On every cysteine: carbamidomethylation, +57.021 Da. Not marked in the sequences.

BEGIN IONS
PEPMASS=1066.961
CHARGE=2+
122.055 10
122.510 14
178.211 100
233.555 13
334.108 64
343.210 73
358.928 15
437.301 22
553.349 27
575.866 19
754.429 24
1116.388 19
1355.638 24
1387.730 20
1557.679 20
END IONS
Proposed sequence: SMDLESDSNNNGDSNPLPAR, probability 90%
Modifications: none; Molecular formula: C83H133N27O37S; Share of listed intensity explained: 50%; Bond coverage: 6 of 19; Organism: Trichoplusia ni; Observed mass: 2131.907 Da; Stretches of unproven order: S1-D3, L4-E5, S6-D7, S8-D13, S14-N15, P16-L17, P18-R20
Explained peaks: 334.108 is b3, 343.210 is y3, 553.349 is y5, 754.429 is y7, 1355.638 is y13, 1557.679 is y15

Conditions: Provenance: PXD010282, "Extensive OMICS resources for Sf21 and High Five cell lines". The study covers Spodoptera frugiperda and Trichoplusia ni. Sample conditions: strain: High Five; material: cells; extract: tryptic peptides, high pH reversed-phase prefractionated; method: MaxQuant Andromeda peak list, HCD FTMS. Proteins were subjected to digestion with trypsin. The software merged each recognised isotope cluster into one peak at charge 1.